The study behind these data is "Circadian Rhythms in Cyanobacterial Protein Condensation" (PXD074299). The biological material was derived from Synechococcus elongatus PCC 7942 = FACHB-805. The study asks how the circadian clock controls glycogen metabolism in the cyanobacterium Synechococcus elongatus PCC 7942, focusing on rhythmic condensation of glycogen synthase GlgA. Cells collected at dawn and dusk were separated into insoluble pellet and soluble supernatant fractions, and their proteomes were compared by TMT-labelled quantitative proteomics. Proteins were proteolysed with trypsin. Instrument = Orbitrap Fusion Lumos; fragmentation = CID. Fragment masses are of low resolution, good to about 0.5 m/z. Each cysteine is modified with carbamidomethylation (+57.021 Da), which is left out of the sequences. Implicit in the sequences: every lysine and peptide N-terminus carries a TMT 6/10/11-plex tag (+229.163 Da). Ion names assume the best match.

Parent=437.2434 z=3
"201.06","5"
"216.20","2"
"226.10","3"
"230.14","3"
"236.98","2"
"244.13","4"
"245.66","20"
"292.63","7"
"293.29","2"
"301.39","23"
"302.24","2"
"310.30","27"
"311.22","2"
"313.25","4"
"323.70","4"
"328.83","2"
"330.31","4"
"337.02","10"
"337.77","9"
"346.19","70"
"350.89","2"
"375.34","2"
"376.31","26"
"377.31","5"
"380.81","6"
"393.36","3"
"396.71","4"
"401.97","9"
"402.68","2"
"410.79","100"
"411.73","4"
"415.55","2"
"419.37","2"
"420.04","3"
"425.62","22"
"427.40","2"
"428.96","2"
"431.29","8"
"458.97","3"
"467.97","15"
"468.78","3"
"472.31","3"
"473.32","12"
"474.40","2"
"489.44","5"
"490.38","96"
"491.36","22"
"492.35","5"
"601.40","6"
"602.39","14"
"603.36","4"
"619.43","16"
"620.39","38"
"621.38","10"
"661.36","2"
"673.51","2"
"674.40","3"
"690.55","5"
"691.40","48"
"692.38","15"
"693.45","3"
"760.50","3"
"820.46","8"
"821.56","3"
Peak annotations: 376.31 is y1 | 490.38 is y2 | 245.66 is y2++ | 619.43 is y3 | 310.30 is y3++ | 690.55 is y4 | 620.39 is b3 | 691.40 is b4 | 820.46 is b5 | 410.79 is b5++ | 467.97 is b6++ | 472.31 is y2-H2O | 473.32 is y2-NH3 | 601.40 is y3-H2O | 674.40 is b4-NH3 | 401.97 is b5-H2O++ | 346.19 is b4++ or y4++ | 602.39 is b3-H2O or y3-NH3 | 431.29 is prec-H2O+++ | 474.40 is y2-NH3 isotope | 491.36 is y2 isotope | 621.38 is b3 isotope | 692.38 is b4 isotope | 821.56 is b5 isotope
Plausible peptides:
1. FDQAENK, 99%
Chemical formula: C52[13C]8H94N12[15N]2O18 | Theoretical neutral mass: 1308.7080 Da | Precursor mass error: +0.3 ppm